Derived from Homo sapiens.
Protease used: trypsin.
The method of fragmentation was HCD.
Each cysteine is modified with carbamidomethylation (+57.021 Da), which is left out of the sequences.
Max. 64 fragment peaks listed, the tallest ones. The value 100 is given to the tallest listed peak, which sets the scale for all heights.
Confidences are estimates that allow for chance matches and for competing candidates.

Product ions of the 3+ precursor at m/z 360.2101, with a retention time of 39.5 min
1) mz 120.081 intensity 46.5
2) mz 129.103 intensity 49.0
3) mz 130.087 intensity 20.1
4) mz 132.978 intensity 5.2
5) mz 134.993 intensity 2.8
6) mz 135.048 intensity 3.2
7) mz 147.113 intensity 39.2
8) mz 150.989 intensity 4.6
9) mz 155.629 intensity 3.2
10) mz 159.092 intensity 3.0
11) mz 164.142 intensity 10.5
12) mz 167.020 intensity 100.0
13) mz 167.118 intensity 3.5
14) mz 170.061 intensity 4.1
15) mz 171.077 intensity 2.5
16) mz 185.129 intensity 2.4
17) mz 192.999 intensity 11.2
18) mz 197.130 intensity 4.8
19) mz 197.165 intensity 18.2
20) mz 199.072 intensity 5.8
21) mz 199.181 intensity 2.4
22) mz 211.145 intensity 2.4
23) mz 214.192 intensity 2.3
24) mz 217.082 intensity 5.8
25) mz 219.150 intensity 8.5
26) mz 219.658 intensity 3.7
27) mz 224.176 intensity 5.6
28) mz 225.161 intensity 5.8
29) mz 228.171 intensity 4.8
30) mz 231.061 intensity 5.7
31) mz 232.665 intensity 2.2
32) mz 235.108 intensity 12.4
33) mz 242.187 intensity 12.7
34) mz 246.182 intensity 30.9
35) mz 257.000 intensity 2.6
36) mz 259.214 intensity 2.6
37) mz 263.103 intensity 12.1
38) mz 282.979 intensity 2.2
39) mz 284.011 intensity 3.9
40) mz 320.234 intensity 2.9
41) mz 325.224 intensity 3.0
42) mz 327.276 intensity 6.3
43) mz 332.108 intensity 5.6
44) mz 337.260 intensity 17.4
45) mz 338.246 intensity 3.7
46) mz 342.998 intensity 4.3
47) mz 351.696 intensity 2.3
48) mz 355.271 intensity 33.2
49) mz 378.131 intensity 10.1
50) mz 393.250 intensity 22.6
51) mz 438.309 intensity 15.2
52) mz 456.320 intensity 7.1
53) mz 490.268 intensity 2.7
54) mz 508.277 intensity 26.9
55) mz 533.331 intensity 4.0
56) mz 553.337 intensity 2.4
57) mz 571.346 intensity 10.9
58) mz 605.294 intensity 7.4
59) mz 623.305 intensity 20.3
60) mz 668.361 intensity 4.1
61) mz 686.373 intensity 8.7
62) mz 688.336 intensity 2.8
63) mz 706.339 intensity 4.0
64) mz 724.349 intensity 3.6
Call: KLITDDFVK
Reliability: 99%
Species: Homo sapiens
What each peak is:
1) mz 120.081 intensity 46.5 immonium F
2) mz 129.103 intensity 49.0 y(1)-H2O+
3) mz 130.087 intensity 20.1 y(1)-NH3+
4) mz 132.978 intensity 5.2 none
5) mz 134.993 intensity 2.8 none
6) mz 135.048 intensity 3.2 none
7) mz 147.113 intensity 39.2 y(1)+
8) mz 150.989 intensity 4.6 none
9) mz 155.629 intensity 3.2 none
10) mz 159.092 intensity 3.0 none
11) mz 164.142 intensity 10.5 none
12) mz 167.020 intensity 100.0 none
13) mz 167.118 intensity 3.5 none
14) mz 170.061 intensity 4.1 none
15) mz 171.077 intensity 2.5 none
16) mz 185.129 intensity 2.4 none
17) mz 192.999 intensity 11.2 none
18) mz 197.130 intensity 4.8 y(3)++
19) mz 197.165 intensity 18.2 none
20) mz 199.072 intensity 5.8 TD-H2O internal
21) mz 199.181 intensity 2.4 none
22) mz 211.145 intensity 2.4 none
23) mz 214.192 intensity 2.3 a(2)+
24) mz 217.082 intensity 5.8 TD internal
25) mz 219.150 intensity 8.5 none
26) mz 219.658 intensity 3.7 b(4)-H2O++
27) mz 224.176 intensity 5.6 b(2)-H2O+
28) mz 225.161 intensity 5.8 b(2)-NH3+
29) mz 228.171 intensity 4.8 y(2)-H2O+
30) mz 231.061 intensity 5.7 DD internal
31) mz 232.665 intensity 2.2 none
32) mz 235.108 intensity 12.4 DF-CO internal
33) mz 242.187 intensity 12.7 b(2)+
34) mz 246.182 intensity 30.9 y(2)+
35) mz 257.000 intensity 2.6 none
36) mz 259.214 intensity 2.6 none
37) mz 263.103 intensity 12.1 DF internal
38) mz 282.979 intensity 2.2 none
39) mz 284.011 intensity 3.9 none
40) mz 320.234 intensity 2.9 none
41) mz 325.224 intensity 3.0 none
42) mz 327.276 intensity 6.3 a(3)+
43) mz 332.108 intensity 5.6 TDD internal
44) mz 337.260 intensity 17.4 b(3)-H2O+
45) mz 338.246 intensity 3.7 b(3)-NH3+
46) mz 342.998 intensity 4.3 none
47) mz 351.696 intensity 2.3 none
48) mz 355.271 intensity 33.2 b(3)+
49) mz 378.131 intensity 10.1 DDF internal
50) mz 393.250 intensity 22.6 y(3)+
51) mz 438.309 intensity 15.2 b(4)-H2O+
52) mz 456.320 intensity 7.1 b(4)+
53) mz 490.268 intensity 2.7 y(4)-H2O+
54) mz 508.277 intensity 26.9 y(4)+
55) mz 533.331 intensity 4.0 none
56) mz 553.337 intensity 2.4 b(5)-H2O+
57) mz 571.346 intensity 10.9 b(5)+
58) mz 605.294 intensity 7.4 y(5)-H2O+
59) mz 623.305 intensity 20.3 y(5)+
60) mz 668.361 intensity 4.1 b(6)-H2O+
61) mz 686.373 intensity 8.7 b(6)+
62) mz 688.336 intensity 2.8 none
63) mz 706.339 intensity 4.0 y(6)-H2O+
64) mz 724.349 intensity 3.6 y(6)+